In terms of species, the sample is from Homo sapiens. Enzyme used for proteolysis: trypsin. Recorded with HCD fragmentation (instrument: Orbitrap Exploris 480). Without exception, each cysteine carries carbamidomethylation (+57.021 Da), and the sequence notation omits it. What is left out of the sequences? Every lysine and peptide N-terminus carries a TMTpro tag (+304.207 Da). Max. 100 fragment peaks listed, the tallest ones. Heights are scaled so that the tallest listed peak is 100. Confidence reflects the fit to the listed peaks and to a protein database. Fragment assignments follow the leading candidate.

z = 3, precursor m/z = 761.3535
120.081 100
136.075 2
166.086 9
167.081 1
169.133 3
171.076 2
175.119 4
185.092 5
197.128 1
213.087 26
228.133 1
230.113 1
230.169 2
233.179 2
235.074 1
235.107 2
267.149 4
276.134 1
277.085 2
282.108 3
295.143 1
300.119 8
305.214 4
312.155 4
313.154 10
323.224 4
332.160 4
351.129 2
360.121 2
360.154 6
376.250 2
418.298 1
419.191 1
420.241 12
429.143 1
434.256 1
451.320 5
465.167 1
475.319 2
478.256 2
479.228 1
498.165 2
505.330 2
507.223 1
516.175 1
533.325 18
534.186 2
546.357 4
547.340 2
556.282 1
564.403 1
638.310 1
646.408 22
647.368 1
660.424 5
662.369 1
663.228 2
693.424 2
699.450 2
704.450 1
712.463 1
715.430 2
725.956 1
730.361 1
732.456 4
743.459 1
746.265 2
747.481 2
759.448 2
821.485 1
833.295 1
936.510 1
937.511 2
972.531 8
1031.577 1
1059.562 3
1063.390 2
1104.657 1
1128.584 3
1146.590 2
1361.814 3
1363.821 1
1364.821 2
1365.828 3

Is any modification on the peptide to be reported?
Yes, specifically oxidation on M9.

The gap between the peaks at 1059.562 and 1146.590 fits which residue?
Observed 87.028, residue mass 87.032, matched to serine (S).

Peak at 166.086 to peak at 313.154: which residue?
The gap equals 147.068 and corresponds to phenylalanine (F), which has a residue mass of 147.068.

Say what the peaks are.
y1 +F at 166.086; y2 +F at 313.154; b1 +D at 420.241; b2 +I at 533.325; b3 +L at 646.408; b6 +NPD at 972.531; b7 +S at 1059.562; b8 +S at 1146.590; y2-H2O at 295.143; b8-H2O at 1128.584; a2 at 505.330; SP-H2O internal at 167.081; SP internal at 185.092; PD internal at 213.087; LN internal at 228.133; SM[+15.9949] internal at 235.074; M[+15.9949]E internal at 277.085; PDS-H2O internal at 282.108; PDS internal at 300.119; PDF internal at 360.154; SM[+15.9949]ET internal at 465.167; PDFF internal at 507.223; PDSSM[+15.9949] internal at 534.186; PDSSM[+15.9949]E internal at 663.228; immonium F at 120.081; cleaved tag at 305.214

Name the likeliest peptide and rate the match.
DILNPDSSM[+15.9949]ETSPDFFF
Certainty: 0.98
Other contenders: nothing close

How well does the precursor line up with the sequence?
theoretical_mz=761.3547; error=-1.5 ppm.

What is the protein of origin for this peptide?
Gamma-interferon-inducible protein 16 (IFI16, Q16666), residues 769 to 785.